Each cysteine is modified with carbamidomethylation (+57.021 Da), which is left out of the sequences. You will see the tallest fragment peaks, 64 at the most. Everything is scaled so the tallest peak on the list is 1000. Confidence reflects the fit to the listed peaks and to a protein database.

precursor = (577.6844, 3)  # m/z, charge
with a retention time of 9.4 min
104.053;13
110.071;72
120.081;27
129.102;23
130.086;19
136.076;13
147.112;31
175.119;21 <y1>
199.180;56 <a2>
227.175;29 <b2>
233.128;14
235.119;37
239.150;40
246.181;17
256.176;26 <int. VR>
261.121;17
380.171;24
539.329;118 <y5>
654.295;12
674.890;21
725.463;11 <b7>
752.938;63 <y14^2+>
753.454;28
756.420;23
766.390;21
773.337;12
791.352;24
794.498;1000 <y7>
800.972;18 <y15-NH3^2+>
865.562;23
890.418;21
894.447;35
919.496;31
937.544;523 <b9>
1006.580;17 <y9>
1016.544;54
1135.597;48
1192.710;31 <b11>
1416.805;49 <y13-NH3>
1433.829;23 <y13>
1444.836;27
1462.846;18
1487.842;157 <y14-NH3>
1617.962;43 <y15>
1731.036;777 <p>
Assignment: LLAGLTRPDVRPPLGR, probability 90%
Chemical formula: C77H135N25O20 | Error: -0.1 ppm | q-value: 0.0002 | Measured neutral mass: 1730.031 Da

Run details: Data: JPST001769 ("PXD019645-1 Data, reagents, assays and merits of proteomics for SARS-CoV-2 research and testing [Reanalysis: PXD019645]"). Protein digestion was performed with trypsin. The instrument was Orbitrap Fusion Lumos.